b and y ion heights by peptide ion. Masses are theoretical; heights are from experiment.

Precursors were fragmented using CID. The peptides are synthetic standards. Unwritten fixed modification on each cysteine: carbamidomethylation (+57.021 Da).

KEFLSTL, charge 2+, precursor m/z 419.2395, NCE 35
132.102[260] "y1+"; 233.150[350] "y2+"; 258.145[60] "b2+"; 259.652[10] "b4++"; 303.168[20] "b5++"; 320.182[480] "y3+"; 353.692[80] "b6++"; 405.213[240] "b3+"
433.266[110] "y4+"; 518.297[659] "b4+"; 580.334[190] "y5+"; 605.329[380] "b5+"; 706.377[999] "b6+"

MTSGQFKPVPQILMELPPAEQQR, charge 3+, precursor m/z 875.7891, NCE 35
413.214[140] "y7++"; 431.236[10] "y3+"; 560.279[10] "y4+"; 599.798[10] "y10++"; 631.316[10] "y5+"; 652.276[10] "b6+"; 657.847[20] "b12++"; 712.882[20] "y12++"
714.389[50] "b13++"; 728.369[50] "y6+"; 780.371[100] "b7+"; 825.421[999] "y7+"; 844.431[300] "b15++"; 900.973[539] "b16++"; 938.505[60] "y8+"; 949.499[40] "b17++"
976.492[50] "b9+"; 1033.544[20] "b19++"; 1067.548[40] "y9+"; 1073.545[20] "b10+"; 1098.066[30] "b20++"; 1153.620[20] "y20++"; 1198.589[30] "y10+"; 1427.771[10] "b13+"
1800.939[30] "b16+"

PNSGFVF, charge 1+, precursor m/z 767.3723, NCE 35
265.155[20] "y2+"; 299.135[160] "b3+"; 356.156[20] "b4+"; 469.245[20] "y4+"; 503.225[420] "b5+"; 556.277[90] "y5+"; 602.293[999] "b6+"; 670.320[40] "y6+"

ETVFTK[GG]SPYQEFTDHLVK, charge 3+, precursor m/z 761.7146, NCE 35
231.098[20] "b2+"; 246.181[30] "y2+"; 248.666[20] "y4++"; 330.166[80] "b3+"; 356.703[20] "y6++"; 359.265[30] "y3+"; 430.237[50] "y7++"; 477.234[30] "b4+"
494.759[20] "y8++"; 496.324[100] "y4+"; 502.756[10] "b8++"; 558.788[130] "y9++"; 578.282[80] "b5+"; 584.288[10] "b9++"; 611.351[90] "y5+"; 640.320[100] "y10++"
648.317[60] "b10++"; 688.846[450] "y11++"; 712.399[260] "y6+"; 732.362[999] "y12++"; 786.372[30] "b12++"; 820.420[70] "b6+"; 836.896[30] "b13++"; 853.431[709] "y13++"
859.467[200] "y7+"; 903.955[869] "y14++"; 907.452[40] "b7+"; 962.939[20] "b15++"; 977.489[869] "y15++"; 988.510[190] "y8+"; 1004.505[10] "b8+"; 1019.481[40] "b16++"
1027.023[240] "y16++"; 1069.016[50] "b17++"; 1077.547[20] "y17++"; 1116.568[60] "y9+"; 1167.568[20] "b9+"; 1295.627[10] "b10+"; 1376.684[40] "y11+"; 1463.717[20] "y12+"

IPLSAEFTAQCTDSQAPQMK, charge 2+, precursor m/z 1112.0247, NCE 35
482.297[50] "b5+"; 503.265[849] "y4+"; 574.302[325] "y5+"; 583.252[75] "y10++"; 611.340[125] "b6+"; 647.282[75] "y11++"; 682.800[50] "y12++"; 702.360[150] "y6+"
733.324[50] "y13++"; 758.408[125] "b7+"; 789.392[524] "y7+"; 806.858[50] "y14++"; 859.456[150] "b8+"; 871.380[25] "y15++"; 904.419[549] "y8+"; 906.898[75] "y16++"
930.493[200] "b9+"; 950.414[50] "y17++"; 1005.467[375] "y9+"; 1006.956[125] "y18++"; 1055.483[200] "y19++"; 1058.552[575] "b10+"; 1165.498[749] "y10+"; 1218.582[75] "b11+"
1293.556[450] "y11+"; 1319.630[50] "b12+"; 1364.593[749] "y12+"; 1434.657[400] "b13+"; 1465.641[749] "y13+"; 1521.689[125] "b14+"; 1612.709[524] "y14+"; 1649.748[300] "b15+"
1720.785[999] "b16+"; 1741.752[225] "y15+"; 1812.789[100] "y16+"; 1899.821[75] "y17+"; 1945.896[25] "b18+"

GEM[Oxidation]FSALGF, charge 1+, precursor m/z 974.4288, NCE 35
481.175[20] "b4+"; 494.261[20] "y5+"; 568.207[30] "b5+"; 639.244[210] "b6+"; 641.329[40] "y6+"; 752.328[999] "b7+"; 788.365[80] "y7+"; 809.350[529] "b8+"
917.407[40] "y8+"

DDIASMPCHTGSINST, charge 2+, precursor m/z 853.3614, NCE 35
321.140[30] "y3+"; 344.145[40] "b3+"; 415.182[50] "b4+"; 502.214[80] "b5+"; 537.238[20] "y10++"; 633.255[190] "b6+"; 646.274[30] "y12++"; 679.326[20] "y7+"
681.792[80] "y13++"; 693.295[20] "b13++"; 730.308[20] "b7+"; 738.334[40] "y14++"; 750.316[150] "b14++"; 793.832[260] "b15++"; 795.848[80] "y15++"; 816.385[40] "y8+"
890.338[10] "b8+"; 976.415[20] "y9+"; 1027.397[20] "b9+"; 1073.468[999] "y10+"; 1128.445[30] "b10+"; 1185.466[30] "b11+"; 1204.509[120] "y11+"; 1272.498[50] "b12+"
1291.541[140] "y12+"; 1362.578[30] "y13+"; 1385.582[210] "b13+"; 1499.625[20] "b14+"

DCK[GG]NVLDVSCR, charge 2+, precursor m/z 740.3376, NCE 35
276.065[30] "b2+"; 335.150[120] "y2+"; 375.184[20] "y6++"; 422.182[789] "y3+"; 424.718[20] "y7++"; 480.216[20] "b7++"; 518.203[140] "b3+"; 521.250[639] "y4+"
529.750[30] "b8++"; 602.809[460] "y9++"; 632.246[90] "b4+"; 636.277[799] "y5+"; 653.282[30] "b10++"; 682.824[839] "y10++"; 731.314[999] "b5+"; 749.361[699] "y6+"
844.398[330] "b6+"; 848.429[220] "y7+"; 959.425[250] "b7+"; 962.472[380] "y8+"; 1058.494[440] "b8+"; 1145.526[60] "b9+"; 1204.610[70] "y9+"; 1305.556[30] "b10+"

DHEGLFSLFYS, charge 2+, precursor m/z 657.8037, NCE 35
253.093[10] "b2+"; 269.113[190] "y2+"; 416.182[60] "y3+"; 439.157[20] "b4+"; 450.217[20] "b8++"; 523.751[90] "b9++"; 529.266[20] "y4+"; 552.241[60] "b5+"
600.290[70] "y10++"; 605.282[999] "b10++"; 616.298[60] "y5+"; 699.310[80] "b6+"; 763.366[40] "y6+"; 786.342[40] "b7+"; 899.426[200] "b8+"; 1046.494[569] "b9+"
1062.514[40] "y9+"; 1209.557[20] "b10+"

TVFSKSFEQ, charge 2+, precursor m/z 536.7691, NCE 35
201.123[260] "b2+"; 276.119[20] "y2+"; 348.192[40] "b3+"; 399.213[60] "b7++"; 423.187[40] "y3+"; 435.224[30] "b4+"; 436.711[180] "y7++"; 463.735[40] "b8++"
486.245[30] "y8++"; 510.219[50] "y4+"; 563.319[30] "b5+"; 638.314[40] "y5+"; 650.351[40] "b6+"; 725.346[110] "y6+"; 797.419[80] "b7+"; 872.415[999] "y7+"
926.462[80] "b8+"

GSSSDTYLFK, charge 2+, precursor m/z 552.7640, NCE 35
294.181[53] "y2+"; 407.265[26] "y3+"; 480.737[131] "y8++"; 524.253[210] "y9++"; 535.199[999] "b6+"; 570.329[53] "y4+"; 671.376[53] "y5+"; 786.403[79] "y6+"
811.347[26] "b8+"; 873.435[53] "y7+"; 958.415[53] "b9+"; 960.467[79] "y8+"